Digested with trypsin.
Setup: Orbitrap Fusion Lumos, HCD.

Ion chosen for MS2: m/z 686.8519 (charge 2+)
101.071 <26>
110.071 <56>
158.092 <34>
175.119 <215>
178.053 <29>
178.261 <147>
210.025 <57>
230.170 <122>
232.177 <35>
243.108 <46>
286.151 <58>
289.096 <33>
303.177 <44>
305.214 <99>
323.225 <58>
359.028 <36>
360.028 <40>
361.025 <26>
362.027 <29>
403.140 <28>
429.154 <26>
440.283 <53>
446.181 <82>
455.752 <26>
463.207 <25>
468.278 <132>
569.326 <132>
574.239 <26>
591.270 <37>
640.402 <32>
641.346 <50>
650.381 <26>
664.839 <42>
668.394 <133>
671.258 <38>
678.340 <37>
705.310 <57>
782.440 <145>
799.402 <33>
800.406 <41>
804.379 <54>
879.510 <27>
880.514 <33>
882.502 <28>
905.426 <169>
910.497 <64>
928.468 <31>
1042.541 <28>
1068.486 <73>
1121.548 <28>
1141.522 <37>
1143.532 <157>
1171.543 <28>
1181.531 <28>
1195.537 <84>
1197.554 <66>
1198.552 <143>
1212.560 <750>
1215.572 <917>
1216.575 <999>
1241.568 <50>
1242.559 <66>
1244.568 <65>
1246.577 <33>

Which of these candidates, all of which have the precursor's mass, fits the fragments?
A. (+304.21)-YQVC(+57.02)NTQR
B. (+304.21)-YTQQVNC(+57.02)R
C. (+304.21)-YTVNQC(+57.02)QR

(C)
A count of matched b and y ions gives 4 for A, 5 for B and 12 for C.

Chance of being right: 0.99
Fragment assignments:
* 175.119 = y1
* 303.177 = y2
* 463.207 = y3
* 591.270 = y4
* 705.310 = y5
* 804.379 = y6
* 905.426 = y7
* 468.278 = b1
* 569.326 = b2
* 668.394 = b3
* 782.440 = b4
* 910.497 = b5
* 158.092 = y1-NH3
* 286.151 = y2-NH3
* 446.181 = y3-NH3
* 574.239 = y4-NH3
* 650.381 = b3-H2O
* 440.283 = a1
* 640.402 = a3
* 882.502 = a5
* 678.340 = precursor-NH3++
* 403.140 = internal-NQC(+57.02)
* 101.071 = imm. Q
* 305.214 = cleaved tag